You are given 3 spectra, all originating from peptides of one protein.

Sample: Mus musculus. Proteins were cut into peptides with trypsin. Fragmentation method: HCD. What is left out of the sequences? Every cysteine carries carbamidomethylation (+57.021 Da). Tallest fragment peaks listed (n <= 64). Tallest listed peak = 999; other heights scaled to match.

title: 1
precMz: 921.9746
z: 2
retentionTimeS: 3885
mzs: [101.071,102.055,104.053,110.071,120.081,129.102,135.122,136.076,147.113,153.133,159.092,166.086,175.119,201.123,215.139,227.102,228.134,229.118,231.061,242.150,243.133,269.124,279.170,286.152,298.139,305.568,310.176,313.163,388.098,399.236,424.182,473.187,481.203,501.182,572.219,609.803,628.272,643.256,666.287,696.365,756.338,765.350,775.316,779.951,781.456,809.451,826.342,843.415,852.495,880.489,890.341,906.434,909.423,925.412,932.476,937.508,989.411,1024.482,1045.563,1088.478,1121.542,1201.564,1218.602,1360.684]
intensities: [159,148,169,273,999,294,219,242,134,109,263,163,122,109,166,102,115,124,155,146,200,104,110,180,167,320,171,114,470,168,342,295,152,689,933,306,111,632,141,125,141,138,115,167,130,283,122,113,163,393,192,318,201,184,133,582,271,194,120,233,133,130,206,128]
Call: ERIPEALAGPPNDFGLF, 0.99
Annotation: 166.086 y1, 279.170 y2, 906.434 y8, 286.152 b2, 399.236 b3, 696.365 b6, 809.451 b7, 880.489 b8, 937.508 b9, 1360.684 b13, 269.124 b2-NH3, 102.055 a1, 781.456 a7, 852.495 a8, 242.150 int. LAG, 298.139 int. PEA, 424.182 int. PPND, 628.272 int. PPNDFG, 120.081 Imm-F

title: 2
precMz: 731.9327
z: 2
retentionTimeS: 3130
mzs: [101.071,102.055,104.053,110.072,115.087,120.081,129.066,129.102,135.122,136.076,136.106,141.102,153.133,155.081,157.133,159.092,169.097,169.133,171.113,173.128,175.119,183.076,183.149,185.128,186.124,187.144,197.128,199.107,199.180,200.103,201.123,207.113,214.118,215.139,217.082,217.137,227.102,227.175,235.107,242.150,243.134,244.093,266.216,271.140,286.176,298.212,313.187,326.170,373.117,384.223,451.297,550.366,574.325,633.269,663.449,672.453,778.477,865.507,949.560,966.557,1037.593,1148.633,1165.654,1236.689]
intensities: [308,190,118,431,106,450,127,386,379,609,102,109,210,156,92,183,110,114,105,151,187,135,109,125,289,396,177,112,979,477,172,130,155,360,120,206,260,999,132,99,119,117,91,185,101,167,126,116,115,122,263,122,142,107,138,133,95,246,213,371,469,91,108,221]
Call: ILAQATSDLVNAIK[Label:13C(6)], 0.99
Annotation: 153.133 y1, 266.216 y2, 451.297 y4, 550.366 y5, 663.449 y6, 778.477 y7, 865.507 y8, 966.557 y9, 1037.593 y10, 1165.654 y11, 1236.689 y12, 227.175 b2, 298.212 b3, 135.122 y1-H2O, 136.106 y1-NH3, 1148.633 y11-NH3, 574.325 y11-H2O^2, 199.180 a2, 271.140 int. AQA, 313.187 int. LAQ, 384.223 int. LAQA, 101.071 Imm-Q

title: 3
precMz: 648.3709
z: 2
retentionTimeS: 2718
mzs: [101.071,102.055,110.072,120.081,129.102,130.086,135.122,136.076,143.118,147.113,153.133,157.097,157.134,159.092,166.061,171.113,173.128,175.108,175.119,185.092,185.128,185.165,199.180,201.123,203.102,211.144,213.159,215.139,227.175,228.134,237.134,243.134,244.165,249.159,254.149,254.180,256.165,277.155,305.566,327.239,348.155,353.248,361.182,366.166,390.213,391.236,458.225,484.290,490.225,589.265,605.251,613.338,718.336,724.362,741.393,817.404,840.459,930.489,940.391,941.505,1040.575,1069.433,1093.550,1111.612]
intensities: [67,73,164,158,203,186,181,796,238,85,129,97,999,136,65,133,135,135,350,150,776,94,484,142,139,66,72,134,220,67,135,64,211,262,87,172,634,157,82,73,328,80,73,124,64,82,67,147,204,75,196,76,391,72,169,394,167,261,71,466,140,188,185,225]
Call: AIAVTVQEMVTK[Label:13C(6)], 0.99
Annotation: 153.133 y1, 254.180 y2, 353.248 y3, 484.290 y4, 613.338 y5, 741.393 y6, 840.459 y7, 941.505 y8, 1040.575 y9, 1111.612 y10, 185.128 b2, 256.165 b3, 135.122 y1-H2O, 724.362 y6-NH3, 157.134 a2, 458.225 int. TVQE, 101.071 Imm-Q, 102.055 Imm-E

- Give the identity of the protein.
  Talin-1 (Tln1, P26039).